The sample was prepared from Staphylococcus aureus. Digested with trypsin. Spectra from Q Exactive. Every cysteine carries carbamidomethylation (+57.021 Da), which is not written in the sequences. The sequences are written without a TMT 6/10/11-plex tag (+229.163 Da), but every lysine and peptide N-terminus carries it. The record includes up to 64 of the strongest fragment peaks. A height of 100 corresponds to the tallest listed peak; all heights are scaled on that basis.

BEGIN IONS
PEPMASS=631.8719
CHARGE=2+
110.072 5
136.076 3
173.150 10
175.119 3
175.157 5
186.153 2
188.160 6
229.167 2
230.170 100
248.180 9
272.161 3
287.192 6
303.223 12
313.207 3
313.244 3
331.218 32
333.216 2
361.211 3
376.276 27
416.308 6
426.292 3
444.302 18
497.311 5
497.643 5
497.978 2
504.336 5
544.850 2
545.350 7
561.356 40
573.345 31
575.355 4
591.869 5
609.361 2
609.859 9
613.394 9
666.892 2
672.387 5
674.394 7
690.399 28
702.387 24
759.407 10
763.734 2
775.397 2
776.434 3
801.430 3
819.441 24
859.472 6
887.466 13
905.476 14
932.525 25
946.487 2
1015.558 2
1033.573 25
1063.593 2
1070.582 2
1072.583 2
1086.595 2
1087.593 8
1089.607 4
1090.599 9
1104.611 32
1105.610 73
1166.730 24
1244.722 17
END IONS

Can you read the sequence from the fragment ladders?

Neutral mass 1261.729 Da (precursor m/z 631.8719, 2+).

From a start of water plus a proton (19.018), the y ions read from the C-terminal end:
y1 376.276: +357.258 = K(+229.16)
y2 504.336: +128.060 = Q
y3 561.356: +57.020 = G
y4 690.399: +129.043 = E
y5 819.441: +129.042 = E
y6 932.525: +113.084 = L/I
Gap from the last y ion to MH+: 330.21 = T with the terminal +229.16

Beginning at a proton (1.007), read the b ions from the N-terminus:
b1 331.218: +330.211 = T with the terminal +229.16
b2 444.302: +113.084 = L/I
b3 573.345: +129.043 = E
b4 702.387: +129.042 = E
b5 759.407: +57.020 = G
b6 887.466: +128.059 = Q
Subtracting water and the last b ion from MH+: 357.26 = K(+229.16)

This spectrum was matched to TLEEGQK, which has a computed mass of 1261.728 Da. These steps cannot tell L from I.

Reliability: almost certain, 99%
Ions assigned: cleaved tag 230.17; a1 303.22; b1 331.22; y1 376.28; a2 416.31; b2-H2O 426.29; b2 444.30; y2 504.34; a3 545.35; y3 561.36; b3 573.35; y4-H2O 672.39; a4 674.39; y4 690.40; b4 702.39; b5 759.41; y5-H2O 801.43; y5 819.44; a6 859.47; b6 887.47; y6 932.53